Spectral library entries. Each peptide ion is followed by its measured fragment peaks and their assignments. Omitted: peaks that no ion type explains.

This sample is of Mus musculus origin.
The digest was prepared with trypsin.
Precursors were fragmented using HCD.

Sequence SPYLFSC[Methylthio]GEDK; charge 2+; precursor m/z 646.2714
147.113	8	y1
157.097	30	a2
185.092	29	b2
262.140	15	y2
330.145	9	b3-H2O
348.155	50	b3
374.207	9	PYL internal
433.245	11	a4
448.203	8	y4
461.240	12	b4
597.200	17	y5
602.754	19	y10 2+
684.231	40	y6
831.300	100	y7
944.385	68	y8
1107.447	47	y9
ID confidence: 99%

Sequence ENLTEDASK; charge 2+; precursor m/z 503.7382
84.045	25	immonium E-H2O
84.081	22	immonium K-NH3
86.097	100	immonium L/I
88.040	10	immonium D
102.055	19	a1
129.102	37	y1-H2O
130.086	18	y1-NH3
147.113	40	y1
226.082	28	b2-H2O
234.145	20	y2
244.093	20	b2
305.181	14	y3
420.210	19	y4
531.240	11	y5-H2O
549.252	45	y5
650.300	71	y6
763.383	22	y7
ID confidence: 99%

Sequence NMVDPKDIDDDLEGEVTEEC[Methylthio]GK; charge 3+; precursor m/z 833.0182
147.113	6	y1
187.071	9	EG internal
201.123	15	VT internal
204.135	12	y2
218.095	37	a2
231.097	6	TE internal
246.091	49	b2
316.114	7	EGE internal
345.160	30	b3
353.132	17	y3
460.187	7	b4
482.174	22	y4
569.294	6	PKDID internal
611.217	28	y5
684.319	7	PKDIDD internal
712.263	68	y6
811.332	46	y7
940.374	17	y8
997.394	100	y9
1010.430	16	y18-H2O 2+
1019.436	31	y18 2+
1126.431	57	y10
1258.525	72	b11
1354.552	7	y12
1371.607	7	b12
ID confidence: 99%

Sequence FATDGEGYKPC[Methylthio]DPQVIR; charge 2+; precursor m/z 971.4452
175.119	9	y1
191.118	3	a2
217.081	2	TD internal
219.113	7	b2
244.092	6	GEG internal
288.204	2	y2
292.166	2	a3
320.159	2	b3
435.188	2	b4
595.355	3	y5-NH3
603.240	3	b6-H2O
612.382	100	y5
678.273	2	b7
754.355	10	y13 2+
813.340	3	a8
823.325	2	b8-H2O
841.333	6	b8
862.395	6	y15 2+
973.459	61	y8
1101.555	20	y9
1264.615	6	y10
1312.491	3	b12-H2O
1321.642	18	y11
1330.507	22	b12
1507.703	3	y13
1622.724	2	y14
ID confidence: 99%